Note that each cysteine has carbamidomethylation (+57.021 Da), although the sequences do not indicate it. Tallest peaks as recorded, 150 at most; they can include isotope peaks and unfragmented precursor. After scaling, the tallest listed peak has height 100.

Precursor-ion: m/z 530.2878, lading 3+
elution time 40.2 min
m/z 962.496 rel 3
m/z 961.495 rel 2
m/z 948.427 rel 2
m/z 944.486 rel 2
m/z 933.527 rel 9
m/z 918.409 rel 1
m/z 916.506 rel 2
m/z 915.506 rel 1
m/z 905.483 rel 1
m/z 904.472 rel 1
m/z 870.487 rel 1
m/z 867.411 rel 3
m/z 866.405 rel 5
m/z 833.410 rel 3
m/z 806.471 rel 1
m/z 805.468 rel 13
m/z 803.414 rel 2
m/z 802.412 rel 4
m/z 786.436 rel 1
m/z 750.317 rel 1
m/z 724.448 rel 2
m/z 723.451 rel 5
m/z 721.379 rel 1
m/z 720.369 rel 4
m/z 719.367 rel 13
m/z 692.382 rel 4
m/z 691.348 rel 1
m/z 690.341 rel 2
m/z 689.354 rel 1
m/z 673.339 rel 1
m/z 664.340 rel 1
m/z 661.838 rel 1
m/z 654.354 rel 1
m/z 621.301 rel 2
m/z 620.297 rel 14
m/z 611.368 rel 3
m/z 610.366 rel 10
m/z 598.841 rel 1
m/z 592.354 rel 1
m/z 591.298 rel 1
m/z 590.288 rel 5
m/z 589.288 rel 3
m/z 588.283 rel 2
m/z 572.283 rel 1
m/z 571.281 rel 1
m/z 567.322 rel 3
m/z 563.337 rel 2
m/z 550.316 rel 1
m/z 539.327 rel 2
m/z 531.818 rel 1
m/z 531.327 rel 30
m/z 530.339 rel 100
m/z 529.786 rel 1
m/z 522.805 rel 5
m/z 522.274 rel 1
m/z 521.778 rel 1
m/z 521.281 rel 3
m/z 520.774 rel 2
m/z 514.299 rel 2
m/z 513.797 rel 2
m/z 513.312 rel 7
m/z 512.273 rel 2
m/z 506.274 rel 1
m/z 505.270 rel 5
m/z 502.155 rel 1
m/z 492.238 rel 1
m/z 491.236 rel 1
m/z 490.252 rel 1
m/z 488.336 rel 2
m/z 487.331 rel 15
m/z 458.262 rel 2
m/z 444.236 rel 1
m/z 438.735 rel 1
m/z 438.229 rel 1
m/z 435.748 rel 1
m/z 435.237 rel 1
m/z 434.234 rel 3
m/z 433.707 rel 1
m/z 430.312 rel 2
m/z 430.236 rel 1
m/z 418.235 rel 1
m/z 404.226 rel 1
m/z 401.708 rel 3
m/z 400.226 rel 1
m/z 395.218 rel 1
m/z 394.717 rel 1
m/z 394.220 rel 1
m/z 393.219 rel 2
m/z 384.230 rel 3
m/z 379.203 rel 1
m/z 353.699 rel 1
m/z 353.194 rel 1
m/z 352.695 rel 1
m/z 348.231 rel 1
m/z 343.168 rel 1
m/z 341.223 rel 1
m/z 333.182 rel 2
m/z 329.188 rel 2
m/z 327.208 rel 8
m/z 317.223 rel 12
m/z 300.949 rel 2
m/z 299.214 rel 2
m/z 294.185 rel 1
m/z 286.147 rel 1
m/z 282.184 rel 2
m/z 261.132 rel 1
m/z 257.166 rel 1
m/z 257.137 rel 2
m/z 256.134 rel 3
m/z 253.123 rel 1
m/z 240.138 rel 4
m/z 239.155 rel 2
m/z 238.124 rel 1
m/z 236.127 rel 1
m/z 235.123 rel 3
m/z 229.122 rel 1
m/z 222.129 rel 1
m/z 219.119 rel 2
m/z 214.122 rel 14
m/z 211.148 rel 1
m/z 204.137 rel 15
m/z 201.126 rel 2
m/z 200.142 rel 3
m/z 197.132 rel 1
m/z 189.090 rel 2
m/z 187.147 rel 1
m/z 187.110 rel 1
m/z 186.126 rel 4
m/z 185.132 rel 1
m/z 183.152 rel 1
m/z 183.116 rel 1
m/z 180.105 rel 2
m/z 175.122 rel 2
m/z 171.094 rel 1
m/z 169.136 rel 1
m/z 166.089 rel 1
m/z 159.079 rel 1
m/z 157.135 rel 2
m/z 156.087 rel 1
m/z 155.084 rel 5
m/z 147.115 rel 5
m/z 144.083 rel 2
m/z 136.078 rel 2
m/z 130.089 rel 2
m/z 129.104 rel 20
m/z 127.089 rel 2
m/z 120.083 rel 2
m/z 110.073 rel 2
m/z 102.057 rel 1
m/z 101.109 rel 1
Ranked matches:
  AKEPLAIM[Oxidation]VDATGEK (highly likely, 95%)
Calculated mass: 1587.8178 Da | Error: +14.9 ppm | Order not fixed by the main ion series: A1-K2, P4-L5, G13-E14
Ions assigned: 101.109 immonium K | 102.057 immonium E | 129.104 y1-H2O | 130.089 y1-NH3 | 147.115 y1 | 183.116 b2-NH3 | 200.142 b2 | 282.184 int(PLA) | 329.188 b3 | 333.182 y3 | 401.708 y8-CH4SO++ | 433.707 y8++ | 434.234 y4 | 435.237 y4 isotope | 435.748 b8++ | 490.252 y9++ | 505.270 y5 | 506.274 y5 isotope | 539.327 b5 | 592.354 b6-H2O | 610.366 b6 | 611.368 b6 isotope | 620.297 y6 | 621.301 y6 isotope | 719.367 y7 | 720.369 y7 isotope | 723.451 b7 | 724.448 b7 isotope | 802.412 y8-CH4SO | 803.414 y8-CH4SO isotope | 866.405 y8 | 867.411 y8 isotope | 870.487 b8

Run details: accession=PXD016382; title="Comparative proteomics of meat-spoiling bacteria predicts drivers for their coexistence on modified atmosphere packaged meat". Sample conditions: material: bacterial cells; medium: meat simulation medium; time: exponential growth phase. Protease for the digest: trypsin. Instrument and fragmentation method: Q Exactive HF-X, HCD.